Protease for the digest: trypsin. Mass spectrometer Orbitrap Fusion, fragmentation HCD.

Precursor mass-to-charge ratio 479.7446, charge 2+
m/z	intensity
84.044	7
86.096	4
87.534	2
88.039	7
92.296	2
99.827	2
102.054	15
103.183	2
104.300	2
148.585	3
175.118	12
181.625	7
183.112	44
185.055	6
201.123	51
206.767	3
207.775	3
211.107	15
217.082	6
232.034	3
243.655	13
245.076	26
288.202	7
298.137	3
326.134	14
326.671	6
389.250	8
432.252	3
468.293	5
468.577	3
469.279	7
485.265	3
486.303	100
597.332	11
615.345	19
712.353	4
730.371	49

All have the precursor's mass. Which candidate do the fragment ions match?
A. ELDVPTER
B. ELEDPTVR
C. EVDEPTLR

The answer is EVDEPTLR, option C.

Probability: 0.99
What each peak is: imm(E-H2O) (84.044); imm(L/I) (86.096); imm(D) (88.039); a(1) (102.054); y(1) (175.118); a(2) (201.123); b(2)-H2O (211.107); DE-CO internal (217.082); y(4)^2 (243.655); DE internal (245.076); y(2) (288.202); b(3)-H2O (326.134); y(3) (389.250); y(4)-H2O (468.293); y(4)-NH3 (469.279); y(4) (486.303); y(5)-H2O (597.332); y(5) (615.345); y(6)-H2O (712.353); y(6) (730.371)